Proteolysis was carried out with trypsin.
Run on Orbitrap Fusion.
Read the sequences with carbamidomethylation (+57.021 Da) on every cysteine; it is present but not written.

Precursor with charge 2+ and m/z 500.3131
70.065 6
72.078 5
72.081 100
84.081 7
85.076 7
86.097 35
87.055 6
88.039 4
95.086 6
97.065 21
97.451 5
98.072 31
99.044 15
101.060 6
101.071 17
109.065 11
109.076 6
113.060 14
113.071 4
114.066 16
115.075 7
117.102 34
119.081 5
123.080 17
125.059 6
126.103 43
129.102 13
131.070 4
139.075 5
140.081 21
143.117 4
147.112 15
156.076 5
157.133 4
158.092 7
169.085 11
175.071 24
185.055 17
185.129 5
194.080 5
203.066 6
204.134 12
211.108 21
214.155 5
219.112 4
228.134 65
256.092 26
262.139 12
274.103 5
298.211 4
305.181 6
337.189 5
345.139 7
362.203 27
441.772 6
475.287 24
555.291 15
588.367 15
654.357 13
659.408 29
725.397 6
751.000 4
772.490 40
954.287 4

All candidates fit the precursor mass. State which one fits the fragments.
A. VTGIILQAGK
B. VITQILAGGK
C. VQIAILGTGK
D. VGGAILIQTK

C = VQIAILGTGK. How many b and y ions does each candidate match? 2 for A, 2 for B, 9 for C and 1 for D.

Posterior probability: 99%
What each peak is: {"72.081": "immonium V", "84.081": "immonium K-NH3", "86.097": "immonium L/I", "101.071": "immonium Q", "129.102": "y1-H2O+", "147.112": "y1+", "157.133": "int IA-CO", "185.129": "int IA", "204.134": "y2+", "211.108": "b2-NH3+", "228.134": "b2+", "298.211": "int IAI", "305.181": "y3+", "362.203": "y4+", "441.772": "y9-H2O++", "475.287": "y5+", "588.367": "y6+", "659.408": "y7+", "772.490": "y8+"}